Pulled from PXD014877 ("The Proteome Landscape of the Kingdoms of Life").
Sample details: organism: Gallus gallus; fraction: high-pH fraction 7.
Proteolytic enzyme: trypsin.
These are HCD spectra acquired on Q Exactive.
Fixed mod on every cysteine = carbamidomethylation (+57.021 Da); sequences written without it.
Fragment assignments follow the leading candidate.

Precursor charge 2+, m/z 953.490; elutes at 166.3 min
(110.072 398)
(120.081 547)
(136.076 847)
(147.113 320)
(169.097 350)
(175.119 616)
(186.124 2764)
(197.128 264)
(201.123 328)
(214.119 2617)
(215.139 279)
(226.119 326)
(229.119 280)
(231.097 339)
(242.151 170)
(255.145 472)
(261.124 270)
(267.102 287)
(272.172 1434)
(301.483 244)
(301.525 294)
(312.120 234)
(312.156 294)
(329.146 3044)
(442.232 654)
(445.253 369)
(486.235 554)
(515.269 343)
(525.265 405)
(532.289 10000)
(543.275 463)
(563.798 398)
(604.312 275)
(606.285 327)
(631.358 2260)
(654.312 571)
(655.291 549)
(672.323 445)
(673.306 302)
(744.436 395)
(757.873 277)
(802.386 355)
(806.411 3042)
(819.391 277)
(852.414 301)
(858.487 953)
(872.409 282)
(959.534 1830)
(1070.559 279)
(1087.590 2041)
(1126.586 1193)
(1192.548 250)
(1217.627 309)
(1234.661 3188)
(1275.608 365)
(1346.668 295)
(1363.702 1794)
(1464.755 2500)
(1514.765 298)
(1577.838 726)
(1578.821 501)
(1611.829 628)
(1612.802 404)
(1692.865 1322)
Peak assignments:
mz,ion
532.289,y4
1234.661,y10
329.146,b3
186.124,a2
214.119,b2
1464.755,y12
631.358,y5
1087.590,y9
959.534,y8
1363.702,y11
272.172,y2
1692.865,y14
858.487,y7
136.076,imm. Y
1577.838,y13
442.232,b4
175.119,y1
654.312,b6-H2O
655.291,b6-NH3
120.081,imm. F
255.145,y2-NH3
543.275,b5
672.323,b6
525.265,b5-H2O
744.436,y6
231.097,int(TE)
201.123,int(DI-CO)
1217.627,y10-NH3
1346.668,y11-NH3
229.119,int(DI)
215.139,int(IT)
1070.559,y9-NH3
819.391,b7
261.124,int(PY)
197.128,int(VP)
312.120,b3-NH3
First choice: NVDITEFQTNLVPYPR [50%]; else NVDLTEFQTNLVPYPR [50%]
These differ only by I and L, which have the same mass.
Measured neutral mass: 1904.965 Da